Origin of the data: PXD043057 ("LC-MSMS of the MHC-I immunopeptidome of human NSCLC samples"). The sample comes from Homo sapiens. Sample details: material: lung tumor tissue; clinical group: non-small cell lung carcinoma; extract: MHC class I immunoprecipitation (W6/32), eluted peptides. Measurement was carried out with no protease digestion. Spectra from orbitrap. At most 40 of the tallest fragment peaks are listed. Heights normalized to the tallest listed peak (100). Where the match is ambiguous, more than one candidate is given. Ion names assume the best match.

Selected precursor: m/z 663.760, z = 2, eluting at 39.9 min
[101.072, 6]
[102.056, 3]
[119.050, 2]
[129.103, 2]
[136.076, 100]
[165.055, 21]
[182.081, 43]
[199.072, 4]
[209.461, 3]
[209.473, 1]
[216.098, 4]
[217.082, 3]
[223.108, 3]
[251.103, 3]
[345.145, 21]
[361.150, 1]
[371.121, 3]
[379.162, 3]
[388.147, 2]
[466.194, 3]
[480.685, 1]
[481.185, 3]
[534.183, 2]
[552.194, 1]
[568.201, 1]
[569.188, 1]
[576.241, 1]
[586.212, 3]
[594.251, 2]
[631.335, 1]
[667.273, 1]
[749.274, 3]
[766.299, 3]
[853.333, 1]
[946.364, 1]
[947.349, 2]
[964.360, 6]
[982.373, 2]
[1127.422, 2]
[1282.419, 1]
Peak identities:
182.081  y1
345.145  y2
251.103  b2
379.162  b3
466.194  b4
594.251  b5
766.299  b7
853.333  b8
982.373  b9
361.150  b3-H2O
576.241  b5-H2O
749.274  b7-NH3
964.360  b9-H2O
1127.422  b10-H2O
223.108  a2
199.072  internal SE-H2O
216.098  internal SQ
217.082  internal SE
388.147  internal SQGD
101.072  Q immonium
102.056  E immonium
136.076  Y immonium
Candidates:
1. YSQSQGDSEYY [99%]
Mods: none
Elemental formula: C57H75N13O24
Share of listed intensity explained: 81%
Cleavages seen: 8 of 10
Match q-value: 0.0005
Species: Homo sapiens
Residues whose order the peaks leave open: Y1-S2, G6-D7